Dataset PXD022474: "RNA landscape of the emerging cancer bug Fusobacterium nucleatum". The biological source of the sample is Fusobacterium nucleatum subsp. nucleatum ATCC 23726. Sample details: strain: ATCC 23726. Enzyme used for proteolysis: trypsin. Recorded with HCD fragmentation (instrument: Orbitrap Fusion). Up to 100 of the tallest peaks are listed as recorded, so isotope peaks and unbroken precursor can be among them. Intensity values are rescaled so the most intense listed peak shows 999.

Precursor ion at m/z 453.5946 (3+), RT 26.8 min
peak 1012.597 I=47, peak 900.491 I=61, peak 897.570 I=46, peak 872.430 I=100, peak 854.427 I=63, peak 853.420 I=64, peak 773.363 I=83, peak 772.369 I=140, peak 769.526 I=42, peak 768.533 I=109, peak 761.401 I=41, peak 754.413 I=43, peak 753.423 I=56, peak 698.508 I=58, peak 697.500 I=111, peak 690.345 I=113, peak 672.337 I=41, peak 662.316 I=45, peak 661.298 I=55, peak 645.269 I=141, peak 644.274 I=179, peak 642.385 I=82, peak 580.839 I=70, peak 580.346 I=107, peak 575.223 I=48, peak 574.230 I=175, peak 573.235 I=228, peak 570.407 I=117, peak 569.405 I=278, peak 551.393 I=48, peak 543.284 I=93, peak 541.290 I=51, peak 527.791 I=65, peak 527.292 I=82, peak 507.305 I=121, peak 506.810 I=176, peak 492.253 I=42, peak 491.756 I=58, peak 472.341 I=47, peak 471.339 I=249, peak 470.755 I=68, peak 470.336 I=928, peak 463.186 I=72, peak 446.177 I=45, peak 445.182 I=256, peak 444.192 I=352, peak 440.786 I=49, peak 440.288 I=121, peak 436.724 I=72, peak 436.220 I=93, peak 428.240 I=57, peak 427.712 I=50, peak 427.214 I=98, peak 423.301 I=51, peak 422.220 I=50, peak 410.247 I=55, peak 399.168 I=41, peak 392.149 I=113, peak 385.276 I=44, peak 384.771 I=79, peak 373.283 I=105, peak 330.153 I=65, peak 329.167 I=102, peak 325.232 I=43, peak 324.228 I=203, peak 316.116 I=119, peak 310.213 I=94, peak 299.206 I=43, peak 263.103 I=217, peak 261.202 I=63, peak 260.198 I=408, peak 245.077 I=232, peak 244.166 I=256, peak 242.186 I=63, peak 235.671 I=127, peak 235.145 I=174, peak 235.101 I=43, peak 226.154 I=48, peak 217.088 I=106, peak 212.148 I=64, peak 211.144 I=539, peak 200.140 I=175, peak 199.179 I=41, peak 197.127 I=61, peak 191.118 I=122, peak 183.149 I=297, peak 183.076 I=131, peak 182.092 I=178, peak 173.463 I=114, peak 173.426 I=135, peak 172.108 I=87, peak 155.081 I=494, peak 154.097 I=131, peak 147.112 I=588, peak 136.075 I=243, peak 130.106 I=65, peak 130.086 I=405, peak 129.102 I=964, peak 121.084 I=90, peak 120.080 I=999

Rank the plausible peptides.
QAFDEAKVPLIK
Assignment confidence: very high, 99%

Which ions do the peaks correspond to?
120.08 = F immonium; 129.10 = y1-H2O; 470.34 = y4; 147.11 = y1; 211.14 = internal-PL; 260.20 = y2; 130.09 = y1-NH3; 444.19 = b4-H2O; 183.15 = internal-PL-CO; 569.41 = y5; 471.34 = y4 iso1; 245.08 = internal-DE; 573.24 = b5-H2O; 263.10 = internal-FD; 324.23 = internal-PLI; 644.27 = b6-H2O; 182.09 = b2-H2O; 506.81 = y9 2+; 200.14 = internal-AK; 772.37 = b7-H2O; 183.08 = b2-NH3; 235.67 = y4 2+; 440.29 = y8-H2O 2+; 316.12 = internal-DEA; 570.41 = y5 iso1; 697.50 = y6; 768.53 = y7; 580.35 = y10 2+; 373.28 = y3; 329.17 = b3-H2O; 872.43 = b8-NH3; 310.21 = internal-VPL; 436.22 = b8-H2O 2+; 121.08 = F immonium iso1; 172.11 = a2; 384.77 = y7 2+; 436.72 = b8-H2O 2+ iso1; 463.19 = internal-AFDE; 130.11 = y1-H2O iso1; 212.15 = internal-PL iso1; 261.20 = y2 iso1; 242.19 = y2-H2O; 197.13 = internal-VP; 698.51 = y6 iso1; 541.29 = b10-H2O 2+; 440.79 = y8-H2O 2+ iso1; 1012.60 = y9; 472.34 = y4 iso2; 897.57 = y8; 385.28 = y7 2+ iso1; 325.23 = internal-PLI iso1; 299.21 = internal-AKV

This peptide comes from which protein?
2-hydroxyglutaryl-CoA dehydratase D-component (hgdB, D5RC19), residues 342 to 353.

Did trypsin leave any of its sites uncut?
Number missed: 1, directly after K7.